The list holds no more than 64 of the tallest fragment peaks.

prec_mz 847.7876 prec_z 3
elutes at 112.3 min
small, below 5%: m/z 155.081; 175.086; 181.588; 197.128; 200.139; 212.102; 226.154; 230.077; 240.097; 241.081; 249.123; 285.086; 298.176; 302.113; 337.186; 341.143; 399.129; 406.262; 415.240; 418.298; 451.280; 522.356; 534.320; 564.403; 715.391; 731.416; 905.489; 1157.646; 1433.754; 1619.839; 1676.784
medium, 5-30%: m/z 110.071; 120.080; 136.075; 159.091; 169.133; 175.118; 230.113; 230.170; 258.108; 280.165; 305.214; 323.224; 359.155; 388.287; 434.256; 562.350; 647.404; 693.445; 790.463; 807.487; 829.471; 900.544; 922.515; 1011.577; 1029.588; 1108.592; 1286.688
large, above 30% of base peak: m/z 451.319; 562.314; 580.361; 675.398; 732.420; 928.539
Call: [+304.2071]-EQLGPVTQEFWDNLEK[+304.2071]
Posterior probability: 0.99
Other candidates: -
Modifications: a TMTpro tag on the N-terminus and a TMTpro tag on K16
Monoisotopic mass: 2540.3408 Da
Precursor mass error: +0.1 ppm
Cleavages seen: 15 of 15
From protein: Apolipoprotein A-I (APOA1, P15497)
Protein positions: 85-100
Measured neutral mass: 2540.341 Da
Order taken from the database: none
Peak labels:
m/z 120.080: imm F
m/z 155.081: GP internal
m/z 159.091: imm W
m/z 169.133: PV-CO internal
m/z 197.128: PV internal
m/z 212.102: TQ-H2O internal
m/z 230.077: DN internal
m/z 230.113: TQ internal
m/z 240.097: QE-H2O internal
m/z 258.108: QE internal
m/z 280.165: PVT-H2O internal
m/z 298.176: PVT internal
m/z 302.113: WD internal
m/z 305.214: intact tag
m/z 341.143: TQE-H2O internal
m/z 359.155: TQE internal
m/z 406.262: a1
m/z 434.256: b1
m/z 451.319: y1
m/z 534.320: a2
m/z 562.314: b2
m/z 562.350: y2-H2O
m/z 580.361: y2
m/z 647.404: a3
m/z 675.398: b3
m/z 693.445: y3
m/z 715.391: b4-NH3
m/z 732.420: b4
m/z 790.463: y4-NH3
m/z 807.487: y4
m/z 829.471: b5
m/z 900.544: a6
m/z 905.489: y5-NH3
m/z 922.515: y5
m/z 928.539: b6
m/z 1011.577: b7-H2O
m/z 1029.588: b7
m/z 1108.592: y6
m/z 1157.646: b8
m/z 1286.688: b9
m/z 1433.754: b10
m/z 1619.839: b11

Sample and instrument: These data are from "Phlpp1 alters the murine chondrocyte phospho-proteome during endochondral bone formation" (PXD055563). Taxonomy: Mus musculus. enzyme=trypsin. The measurements were made on Orbitrap Fusion Lumos.